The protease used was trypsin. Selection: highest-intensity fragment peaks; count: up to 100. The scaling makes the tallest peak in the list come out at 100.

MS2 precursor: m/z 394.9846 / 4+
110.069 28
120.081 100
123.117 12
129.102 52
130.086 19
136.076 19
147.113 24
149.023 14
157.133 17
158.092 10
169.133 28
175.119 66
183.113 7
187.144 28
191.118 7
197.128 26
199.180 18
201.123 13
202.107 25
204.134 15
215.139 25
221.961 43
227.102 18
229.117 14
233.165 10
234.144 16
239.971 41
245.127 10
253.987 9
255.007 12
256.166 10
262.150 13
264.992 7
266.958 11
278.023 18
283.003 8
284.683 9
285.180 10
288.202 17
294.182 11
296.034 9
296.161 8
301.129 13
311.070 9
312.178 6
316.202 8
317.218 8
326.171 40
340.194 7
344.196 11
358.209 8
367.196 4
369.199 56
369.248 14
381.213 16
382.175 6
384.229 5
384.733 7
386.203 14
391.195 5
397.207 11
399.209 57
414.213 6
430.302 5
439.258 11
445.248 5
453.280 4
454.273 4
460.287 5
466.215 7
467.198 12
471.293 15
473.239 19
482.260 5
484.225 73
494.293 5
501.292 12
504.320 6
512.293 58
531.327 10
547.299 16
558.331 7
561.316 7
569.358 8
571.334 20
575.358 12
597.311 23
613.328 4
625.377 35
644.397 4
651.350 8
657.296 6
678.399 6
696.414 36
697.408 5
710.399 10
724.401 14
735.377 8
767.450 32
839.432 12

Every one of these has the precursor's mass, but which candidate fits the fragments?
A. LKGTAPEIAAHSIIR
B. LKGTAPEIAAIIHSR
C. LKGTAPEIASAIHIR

The peptide is LKGTAPEIAAIIHSR (B).

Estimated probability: 0.99
Matched peaks:
175.119  y1
512.293  y4
399.209  y3
696.414  y6
625.377  y5
767.450  y7
110.069  imm(H)
471.293  b5
369.248  internal IAAI
262.150  y2
294.182  y8³⁺
439.258  b13³⁺
256.166  internal IAA
158.092  y1-NH3
358.209  internal KGTA
340.194  b7-H2O²⁺
678.399  y6-H2O
384.229  y7²⁺
482.260  internal PEIAA
453.280  b5-H2O